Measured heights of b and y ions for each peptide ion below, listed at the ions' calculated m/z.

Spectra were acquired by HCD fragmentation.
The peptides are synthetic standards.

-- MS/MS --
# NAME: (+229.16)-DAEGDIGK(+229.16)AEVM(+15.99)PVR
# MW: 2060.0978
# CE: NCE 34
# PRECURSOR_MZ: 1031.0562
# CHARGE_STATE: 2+
m/z, rel_int, Annotation
175.119, 659, y1
274.187, 40, y2
345.197, 619, b1
371.240, 340, y3
416.234, 200, b2
518.276, 30, y4
545.277, 310, b3
602.298, 100, b4
622.848, 70, b8²⁺
658.367, 70, b9²⁺
672.897, 70, y10²⁺
717.325, 999, b5
722.888, 330, b10²⁺
758.921, 60, y12²⁺
772.422, 260, b11²⁺
830.409, 120, b6
845.940, 60, b12²⁺
858.961, 60, y14²⁺
887.431, 70, b7
1244.689, 170, b8
1315.726, 170, b9
1444.768, 230, b10
1516.835, 150, y12
1543.837, 130, b11

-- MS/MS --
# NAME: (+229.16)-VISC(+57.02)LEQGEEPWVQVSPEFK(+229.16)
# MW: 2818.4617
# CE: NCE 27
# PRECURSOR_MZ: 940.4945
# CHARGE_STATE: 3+
m/z, rel_int, Annotation
376.276, 220, y1
418.739, 100, y5²⁺
442.323, 120, b2
532.303, 60, y7²⁺
689.385, 70, b4
723.403, 320, y10²⁺
749.440, 889, y4
802.469, 120, b5
836.472, 999, y5
931.512, 440, b6
935.540, 340, y6
1059.571, 240, b7
1063.599, 360, y7
1162.667, 60, y8
1245.635, 160, b9
1374.677, 589, b10
1445.799, 80, y10

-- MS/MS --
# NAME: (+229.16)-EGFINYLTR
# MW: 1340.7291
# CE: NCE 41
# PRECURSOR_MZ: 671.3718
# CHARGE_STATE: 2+
m/z, rel_int, Annotation
175.119, 699, y1
276.167, 110, y2
359.213, 210, b1
389.251, 70, y3
416.234, 240, b2
552.314, 90, y4
563.303, 819, b3
666.357, 80, y5
676.387, 470, b4
790.430, 999, b5
926.509, 100, y7
953.493, 270, b6
983.531, 300, y8
1066.577, 50, b7

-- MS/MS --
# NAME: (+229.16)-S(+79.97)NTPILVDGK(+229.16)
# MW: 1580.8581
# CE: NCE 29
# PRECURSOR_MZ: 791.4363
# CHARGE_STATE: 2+
m/z, rel_int, Annotation
376.276, 180, y1
397.169, 170, b1
433.297, 999, y2
485.810, 20, y7²⁺
511.211, 30, b2
548.324, 230, y3
612.259, 90, b3
647.393, 160, y4
760.477, 180, y5
822.396, 70, b5
935.480, 60, b6
970.613, 380, y7
1034.548, 30, b7
1071.661, 50, y8
1149.575, 120, b8
1185.704, 70, y9

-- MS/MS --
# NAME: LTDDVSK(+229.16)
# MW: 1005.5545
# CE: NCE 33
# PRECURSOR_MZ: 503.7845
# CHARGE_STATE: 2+
m/z, rel_int, Annotation
215.139, 220, b2
330.166, 30, b3
376.276, 200, y1
445.193, 160, b4
447.243, 20, y6²⁺
463.308, 999, y2
544.261, 30, b5
562.376, 250, y3
677.403, 200, y4
792.430, 440, y5
893.478, 80, y6

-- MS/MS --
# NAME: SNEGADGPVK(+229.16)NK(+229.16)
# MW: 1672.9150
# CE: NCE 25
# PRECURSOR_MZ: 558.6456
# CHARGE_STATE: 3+
m/z, rel_int, Annotation
202.082, 330, b2
331.125, 120, b3
376.276, 70, y1
388.146, 50, b4
424.292, 240, y3²⁺
459.183, 90, b5
490.319, 140, y2
522.352, 430, y5²⁺
550.863, 749, y6²⁺
592.809, 50, b10²⁺
608.377, 999, y7²⁺
643.895, 340, y8²⁺
672.406, 989, y9²⁺
736.927, 509, y10²⁺

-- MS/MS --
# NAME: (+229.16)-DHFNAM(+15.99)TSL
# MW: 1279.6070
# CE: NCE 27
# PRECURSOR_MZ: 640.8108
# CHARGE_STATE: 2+
m/z, rel_int, Annotation
132.102, 10, y1
219.134, 70, y2
320.182, 120, y3
345.197, 30, b1
372.187, 90, b4²⁺
407.706, 430, b5²⁺
467.217, 70, y4
481.224, 999, b6²⁺
482.256, 110, b2
531.747, 529, b7²⁺
538.254, 30, y5
575.263, 300, b8²⁺
629.324, 120, b3
652.297, 20, y6
743.367, 170, b4
814.405, 210, b5
961.440, 150, b6
1062.488, 20, b7

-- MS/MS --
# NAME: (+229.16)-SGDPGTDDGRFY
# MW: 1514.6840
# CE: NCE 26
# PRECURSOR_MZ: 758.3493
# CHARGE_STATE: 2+
m/z, rel_int, Annotation
317.202, 20, b1
329.150, 20, y2
489.251, 999, b3
542.272, 260, y4
594.278, 90, b10²⁺
643.325, 10, b5
657.299, 160, y5
667.812, 30, b11²⁺
744.373, 20, b6
859.399, 110, b7
974.426, 160, b8
1027.448, 749, y9
1199.496, 10, y11

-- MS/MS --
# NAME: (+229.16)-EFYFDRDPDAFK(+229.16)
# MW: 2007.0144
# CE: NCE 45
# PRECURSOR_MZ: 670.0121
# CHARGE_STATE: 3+
m/z, rel_int, Annotation
359.213, 999, b1
376.276, 729, y1
506.281, 989, b2
523.344, 400, y2
539.298, 60, y7²⁺
544.274, 80, b6²⁺
594.381, 659, y3
601.788, 140, b7²⁺
669.345, 659, b3
670.346, 290, y9²⁺
707.827, 110, b9²⁺
709.408, 180, y4
806.461, 340, y5
816.413, 160, b4
921.488, 80, y6
931.440, 400, b5

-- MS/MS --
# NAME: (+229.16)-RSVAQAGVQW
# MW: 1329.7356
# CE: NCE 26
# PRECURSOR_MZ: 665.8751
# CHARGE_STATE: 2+
m/z, rel_int, Annotation
205.097, 40, y1
333.156, 110, y2
386.237, 10, b5²⁺
421.756, 30, b6²⁺
450.267, 80, b7²⁺
499.801, 200, b8²⁺
560.283, 10, y5
563.830, 999, b9²⁺
572.372, 20, b3
643.409, 40, b4
688.341, 10, y6
771.467, 40, b5
842.505, 40, b6
899.526, 50, b7
998.594, 220, b8
1126.653, 80, b9

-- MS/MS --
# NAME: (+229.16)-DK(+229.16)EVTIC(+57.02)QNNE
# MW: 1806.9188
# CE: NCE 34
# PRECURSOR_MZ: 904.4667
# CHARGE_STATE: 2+
m/z, rel_int, Annotation
148.060, 30, y1
262.103, 70, y2
345.197, 390, b1
376.146, 50, y3
504.205, 50, y4
516.310, 999, b5²⁺
572.853, 619, b6²⁺
652.868, 619, b7²⁺
664.236, 60, y5
702.455, 90, b2
716.897, 529, b8²⁺
773.919, 380, b9²⁺
830.940, 210, b10²⁺
930.566, 350, b4
1031.614, 519, b5
1144.698, 280, b6
1304.728, 110, b7